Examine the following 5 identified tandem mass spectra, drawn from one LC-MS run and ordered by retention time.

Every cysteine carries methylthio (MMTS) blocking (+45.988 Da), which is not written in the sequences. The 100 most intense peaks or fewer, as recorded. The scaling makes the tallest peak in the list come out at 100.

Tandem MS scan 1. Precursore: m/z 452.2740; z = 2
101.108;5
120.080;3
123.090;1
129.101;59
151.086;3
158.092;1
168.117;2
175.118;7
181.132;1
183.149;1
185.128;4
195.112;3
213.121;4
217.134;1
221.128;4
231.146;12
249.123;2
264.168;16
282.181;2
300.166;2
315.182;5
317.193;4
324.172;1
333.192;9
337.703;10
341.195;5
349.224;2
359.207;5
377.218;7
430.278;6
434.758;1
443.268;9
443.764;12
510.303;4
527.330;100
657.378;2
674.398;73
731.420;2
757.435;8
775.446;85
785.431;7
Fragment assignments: y1 +R 175.118 | y3 +AA 317.193 | y4 +I 430.278 | y5 +P 527.330 | y5²⁺ 264.168 | y6 +F 674.398 | y6²⁺ 337.703 | y7 +T 775.446 | b3 +KTF 377.218 | y1-NH3 158.092 | y3-NH3 300.166 | y5-NH3 510.303 | y6-NH3 657.378 | y7-H2O 757.435 | b2-NH3 213.121 | b3-H2O 359.207 | a1 101.108 | a3 349.224 | precursor-H2O²⁺ 443.268 | precursor-NH3²⁺ 443.764 | int. IA 185.128 | int. TF-CO 221.128 | int. TF 249.123 | int. PIA 282.181 | immonium F 120.080
Best hit: KTFPIAAR [99%]
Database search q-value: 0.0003; Order taken from the database: none

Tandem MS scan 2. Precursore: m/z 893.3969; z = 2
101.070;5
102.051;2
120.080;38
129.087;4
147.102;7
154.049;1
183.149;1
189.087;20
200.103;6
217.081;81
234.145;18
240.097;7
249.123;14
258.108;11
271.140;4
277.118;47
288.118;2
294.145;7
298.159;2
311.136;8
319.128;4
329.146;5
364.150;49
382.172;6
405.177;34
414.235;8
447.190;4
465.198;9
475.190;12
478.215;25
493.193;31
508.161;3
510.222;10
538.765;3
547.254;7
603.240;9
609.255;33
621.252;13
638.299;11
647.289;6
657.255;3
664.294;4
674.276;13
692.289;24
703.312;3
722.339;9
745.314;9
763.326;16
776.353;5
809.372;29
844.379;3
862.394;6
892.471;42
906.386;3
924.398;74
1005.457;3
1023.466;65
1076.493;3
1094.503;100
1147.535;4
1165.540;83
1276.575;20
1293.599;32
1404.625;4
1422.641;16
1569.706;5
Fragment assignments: y2 +SK 234.145 | y4 +DE 478.215 | y5 +M 609.255 | y6 +I 722.339 | y7 +S 809.372 | y8 +D 924.398 | y9 +V 1023.466 | y10 +A 1094.503 | y11 +A 1165.540 | y12 +Q 1293.599 | y13 +E 1422.641 | y14 +F 1569.706 | b2 +SE 217.081 | b3 +F 364.150 | b4 +E 493.193 | b5 +Q 621.252 | b6 +A 692.289 | b7 +A 763.326 | b8 +V 862.394 | y8-H2O 906.386 | y9-H2O 1005.457 | y10-H2O 1076.493 | y11-H2O 1147.535 | y12-NH3 1276.575 | y12-H2O²⁺ 638.299 | y13-H2O 1404.625 | y13-NH3²⁺ 703.312 | y14-H2O²⁺ 776.353 | b5-H2O 603.240 | b6-H2O 674.276 | b7-H2O 745.314 | b8-H2O 844.379 | a2 189.087 | a4 465.198 | a6 664.294 | int. QA 200.103 | int. EQ-H2O 240.097 | int. EF-CO 249.123 | int. EQ 258.108 | int. QAA 271.140 | int. EF 277.118 | int. EQA-H2O 311.136 | int. EQA 329.146 | int. FEQ 405.177 | int. DSIM 447.190 | immonium Q 101.070 | immonium F 120.080
Best hit: SEFEQAAVDSIMDESK [99%]
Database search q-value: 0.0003; Organism: Heligmosomoides polygyrus; Order taken from the database: S1-E2, D13-E14, S15-K16

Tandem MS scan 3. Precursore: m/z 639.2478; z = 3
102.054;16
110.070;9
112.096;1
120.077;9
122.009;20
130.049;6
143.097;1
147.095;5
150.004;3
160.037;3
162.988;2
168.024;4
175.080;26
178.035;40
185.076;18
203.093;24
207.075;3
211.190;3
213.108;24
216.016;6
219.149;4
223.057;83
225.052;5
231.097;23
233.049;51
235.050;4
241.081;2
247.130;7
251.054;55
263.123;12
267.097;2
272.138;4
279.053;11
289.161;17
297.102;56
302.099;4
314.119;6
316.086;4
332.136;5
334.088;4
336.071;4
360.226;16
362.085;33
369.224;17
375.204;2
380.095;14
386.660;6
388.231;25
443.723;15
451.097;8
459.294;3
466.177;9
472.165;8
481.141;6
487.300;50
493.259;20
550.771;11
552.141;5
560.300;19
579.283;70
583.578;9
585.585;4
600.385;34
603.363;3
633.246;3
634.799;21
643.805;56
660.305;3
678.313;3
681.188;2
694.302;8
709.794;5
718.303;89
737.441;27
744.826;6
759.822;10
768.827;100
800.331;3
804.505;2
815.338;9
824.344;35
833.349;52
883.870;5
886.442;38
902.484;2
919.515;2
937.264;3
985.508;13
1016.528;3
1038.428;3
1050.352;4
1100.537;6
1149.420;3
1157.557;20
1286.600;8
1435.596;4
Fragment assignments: y2 +NR 289.161 | y3 +V 388.231 | y4 +V 487.300 | y5 +I 600.385 | y6 +H 737.441 | y6²⁺ 369.224 | y7 +C 886.442 | y7²⁺ 443.723 | y8 +V 985.508 | y8²⁺ 493.259 | y9 +D 1100.537 | y9²⁺ 550.771 | y10 +G 1157.557 | y10²⁺ 579.283 | y11 +E 1286.600 | y11²⁺ 643.805 | y12 +C 1435.596 | y12²⁺ 718.303 | y13²⁺ +T 768.827 | y14²⁺ +E 833.349 | y15²⁺ +T 883.870 | b2 +CT 251.054 | b3 +E 380.095 | b4 +T 481.141 | y2-NH3 272.138 | y11-H2O²⁺ 634.799 | y12-NH3²⁺ 709.794 | y13-H2O²⁺ 759.822 | y14-H2O²⁺ 824.344 | b3-H2O 362.085 | a1 122.009 | a2 223.057 | precursor-H2O³⁺ 633.246 | int. TE 231.097 | int. EGD 302.099 | int. CEG 336.071 | int. CEGD 451.097 | immonium E 102.054 | immonium H 110.070
Best hit: CTETCEGDVCHIVVNR [99%]
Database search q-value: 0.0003; Organism: Heligmosomoides polygyrus; Order taken from the database: N15-R16

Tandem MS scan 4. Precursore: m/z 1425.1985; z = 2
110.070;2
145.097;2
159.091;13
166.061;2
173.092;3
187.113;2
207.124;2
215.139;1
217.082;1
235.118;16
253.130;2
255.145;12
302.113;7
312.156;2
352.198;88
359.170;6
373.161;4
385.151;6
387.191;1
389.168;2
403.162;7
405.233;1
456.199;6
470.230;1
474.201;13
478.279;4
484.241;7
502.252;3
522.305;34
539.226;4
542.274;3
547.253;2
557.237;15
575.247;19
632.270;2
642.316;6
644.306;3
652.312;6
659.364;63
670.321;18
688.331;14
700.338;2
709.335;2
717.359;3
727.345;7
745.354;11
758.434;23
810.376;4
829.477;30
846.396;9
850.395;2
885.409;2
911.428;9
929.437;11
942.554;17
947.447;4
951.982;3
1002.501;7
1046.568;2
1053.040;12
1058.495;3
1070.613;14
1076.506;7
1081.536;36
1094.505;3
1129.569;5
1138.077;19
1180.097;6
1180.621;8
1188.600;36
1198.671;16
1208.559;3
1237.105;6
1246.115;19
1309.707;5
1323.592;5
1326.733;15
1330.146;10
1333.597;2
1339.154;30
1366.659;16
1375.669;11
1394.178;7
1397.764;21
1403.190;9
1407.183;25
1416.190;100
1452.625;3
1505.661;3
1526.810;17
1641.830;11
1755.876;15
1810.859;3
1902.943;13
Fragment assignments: y2 +HV 255.145 | y3 +P 352.198 | y5 +GL 522.305 | y6 +H 659.364 | y7 +V 758.434 | y8 +A 829.477 | y9 +L 942.554 | y10 +Q 1070.613 | y11 +Q 1198.671 | y12 +Q 1326.733 | y13 +A 1397.764 | y14 +E 1526.810 | y15 +D 1641.830 | y16 +N 1755.876 | y17 +F 1902.943 | y17²⁺ 951.982 | y18²⁺ +T 1002.501 | y20²⁺ +GT 1081.536 | y21²⁺ +L 1138.077 | y22²⁺ +T 1188.600 | y23²⁺ +D 1246.115 | y24²⁺ +W 1339.154 | b2 +TA 173.092 | b3 +W 359.170 | b4 +D 474.201 | b5 +T 575.247 | b6 +L 688.331 | b7 +G 745.354 | b8 +T 846.396 | b9 +T 947.447 | b10 +F 1094.505 | b11 +N 1208.559 | b12 +D 1323.592 | b13 +E 1452.625 | b25²⁺ 1366.659 | y12-NH3 1309.707 | y21-NH3²⁺ 1129.569 | y22-NH3²⁺ 1180.097 | y23-H2O²⁺ 1237.105 | y24-H2O²⁺ 1330.146 | b5-H2O 557.237 | b6-H2O 670.321 | b7-H2O 727.345 | b9-H2O 929.437 | b10-H2O 1076.506 | b14-H2O 1505.661 | a2 145.097 | a5 547.253 | a7 717.359 | precursor-H2O²⁺ 1416.190 | int. PH-CO 207.124 | int. TL 215.139 | int. DT 217.082 | int. PH 235.118 | int. WD 302.113 | int. WDT-H2O 385.151 | int. WDT 403.162 | immonium H 110.070 | immonium W 159.091
Best hit: TAWDTLGTTFNDEAQQQLAVHGLPHV [99%]
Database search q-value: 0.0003; Organism: Heligmosomoides polygyrus; Order taken from the database: T1-A2, G22-L23

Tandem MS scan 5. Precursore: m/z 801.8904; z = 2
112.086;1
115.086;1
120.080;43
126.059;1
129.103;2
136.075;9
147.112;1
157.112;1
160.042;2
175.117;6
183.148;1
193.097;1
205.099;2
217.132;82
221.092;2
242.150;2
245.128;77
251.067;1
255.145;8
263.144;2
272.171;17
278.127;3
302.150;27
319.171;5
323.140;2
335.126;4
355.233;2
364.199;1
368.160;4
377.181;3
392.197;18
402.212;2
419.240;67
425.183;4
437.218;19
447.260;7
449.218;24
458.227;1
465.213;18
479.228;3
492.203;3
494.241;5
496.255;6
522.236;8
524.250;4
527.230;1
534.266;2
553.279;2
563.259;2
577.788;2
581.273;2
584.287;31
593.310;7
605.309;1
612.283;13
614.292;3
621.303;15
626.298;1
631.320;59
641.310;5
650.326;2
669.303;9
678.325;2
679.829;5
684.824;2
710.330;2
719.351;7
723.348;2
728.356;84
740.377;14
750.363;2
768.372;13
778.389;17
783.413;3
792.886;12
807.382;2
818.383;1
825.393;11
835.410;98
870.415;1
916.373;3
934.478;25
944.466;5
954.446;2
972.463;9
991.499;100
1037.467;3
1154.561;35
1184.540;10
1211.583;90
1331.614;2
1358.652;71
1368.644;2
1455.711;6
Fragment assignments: y1 +R 175.117 | y2 +P 272.171 | y3 +F 419.240 | y4 +D 534.266 | y5 +P 631.320 | y6 +F 778.389 | y7 +G 835.410 | y8 +V 934.478 | y9 +G 991.499 | y9²⁺ 496.255 | y10 +Y 1154.561 | y10²⁺ 577.788 | y11 +G 1211.583 | y12 +F 1358.652 | y12²⁺ 679.829 | y13 +P 1455.711 | y13²⁺ 728.356 | b2 +FP 245.128 | b3 +F 392.197 | b4 +G 449.218 | b5 +Y 612.283 | b6 +G 669.303 | b7 +V 768.372 | b8 +G 825.393 | b9 +F 972.463 | b11 +PD 1184.540 | b12 +F 1331.614 | y2-NH3 255.145 | y3-NH3 402.212 | y5-NH3 614.292 | y7-NH3 818.383 | y13-H2O²⁺ 719.351 | b7-H2O 750.363 | b8-H2O 807.382 | b9-H2O 954.446 | a2 217.132 | a3 364.199 | a5 584.287 | a6 641.310 | a7 740.377 | a9 944.466 | precursor-H2O²⁺ 792.886 | int. GY-CO 193.097 | int. FG 205.099 | int. GY 221.092 | int. PFG 302.150 | int. FGY 368.160 | int. GYGV 377.181 | int. FGYG 425.183 | int. PFGY 465.213 | int. PFGYG 522.236 | int. PFGYGV 621.303 | immonium R-NH3 112.086 | immonium F 120.080 | immonium Y 136.075
Best hit: FPFGYGVGFPDFPR [99%]
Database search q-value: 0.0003; Organism: Heligmosomoides polygyrus; Order taken from the database: none

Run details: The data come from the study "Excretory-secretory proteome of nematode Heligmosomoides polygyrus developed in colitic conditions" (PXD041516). Sample species: Heligmosomoides polygyrus bakeri. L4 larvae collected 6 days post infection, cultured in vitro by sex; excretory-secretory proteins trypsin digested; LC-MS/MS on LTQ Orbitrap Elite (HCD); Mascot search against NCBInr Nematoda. Experimental condition: material: excretory-secretory products; time: L4 stage (6 days post infection). Protease for the digest: trypsin. Measurements were performed with LTQ Orbitrap Elite as the instrument.